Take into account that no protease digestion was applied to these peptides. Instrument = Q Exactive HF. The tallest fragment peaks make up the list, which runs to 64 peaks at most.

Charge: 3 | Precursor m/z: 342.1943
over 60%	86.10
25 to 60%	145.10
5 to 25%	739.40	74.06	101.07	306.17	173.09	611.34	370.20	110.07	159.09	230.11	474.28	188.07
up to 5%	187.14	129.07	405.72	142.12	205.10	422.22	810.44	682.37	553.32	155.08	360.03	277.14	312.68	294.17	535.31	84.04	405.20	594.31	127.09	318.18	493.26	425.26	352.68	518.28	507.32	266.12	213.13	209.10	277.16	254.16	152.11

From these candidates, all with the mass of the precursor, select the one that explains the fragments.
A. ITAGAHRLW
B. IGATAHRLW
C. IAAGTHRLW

Answer: A
Count of matched b and y ions: 10 for A, 6 for B and 5 for C.

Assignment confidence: 0.99
Assignments:
- imm(T), 74.06
- imm(L/I), 86.10
- AG-CO internal, 101.07
- imm(H), 110.07
- AG internal, 129.07
- TA-CO internal, 145.10
- TA-H2O internal, 155.08
- imm(W), 159.09
- TA internal, 173.09
- a2, 187.14
- y1, 205.10
- AH internal, 209.10
- TAG internal, 230.11
- GAH internal, 266.12
- HR internal, 294.17
- y4^2+, 306.17
- y2, 318.18
- y6^2+, 370.20
- y7^2+, 405.72
- GAHR internal, 422.22
- y3, 474.28
- y4-NH3, 594.31
- y4, 611.34
- y5, 682.37
- y6, 739.40
- y7, 810.44